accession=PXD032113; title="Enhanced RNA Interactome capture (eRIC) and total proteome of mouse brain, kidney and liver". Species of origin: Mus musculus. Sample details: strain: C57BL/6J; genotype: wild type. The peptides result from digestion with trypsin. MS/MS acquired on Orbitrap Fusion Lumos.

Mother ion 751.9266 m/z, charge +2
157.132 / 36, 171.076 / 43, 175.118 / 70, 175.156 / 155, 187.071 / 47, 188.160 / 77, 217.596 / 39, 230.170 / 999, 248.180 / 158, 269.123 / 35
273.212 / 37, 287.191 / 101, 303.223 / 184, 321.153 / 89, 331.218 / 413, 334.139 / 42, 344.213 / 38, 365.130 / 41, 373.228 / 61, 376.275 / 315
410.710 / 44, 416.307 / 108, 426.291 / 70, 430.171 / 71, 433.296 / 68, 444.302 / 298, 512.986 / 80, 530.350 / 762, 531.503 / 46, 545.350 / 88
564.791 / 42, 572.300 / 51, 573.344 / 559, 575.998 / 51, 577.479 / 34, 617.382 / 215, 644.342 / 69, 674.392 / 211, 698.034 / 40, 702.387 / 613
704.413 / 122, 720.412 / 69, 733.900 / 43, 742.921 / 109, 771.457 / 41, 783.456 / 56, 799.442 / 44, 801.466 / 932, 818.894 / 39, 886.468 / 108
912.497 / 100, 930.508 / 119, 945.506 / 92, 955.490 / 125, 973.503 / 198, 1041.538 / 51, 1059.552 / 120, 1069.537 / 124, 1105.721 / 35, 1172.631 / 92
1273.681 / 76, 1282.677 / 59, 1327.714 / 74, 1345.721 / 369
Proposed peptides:
1) [TMT6plex]-TLEEPSSPGK[TMT6plex] - 0.99
Chemical formula: C60[13C]8H113N13[15N]2O22
Matched intensity: 74%
Backbone bonds with an ion: 9 of 9
Species: Mus musculus
Termini: one end was not made by the enzyme
Assigned peaks: whole tag 230.170, a1+ 303.223, b1+ 331.218, y1+ 376.275, a2+ 416.307, b2-H2O+ 426.291, y2+ 433.296, b2+ 444.302, y3+ 530.350, a3+ 545.350, b3+ 573.344, y4+ 617.382, a4+ 674.392, b4+ 702.387, y5+ 704.413, precursor-H2O++ 742.921, y6-H2O+ 783.456, b5+ 799.442, y6+ 801.466, b6+ 886.468, y7-H2O+ 912.497, y7+ 930.508, a7+ 945.506, b7-H2O+ 955.490, b7+ 973.503, y8-H2O+ 1041.538, y8+ 1059.552, y9+ 1172.631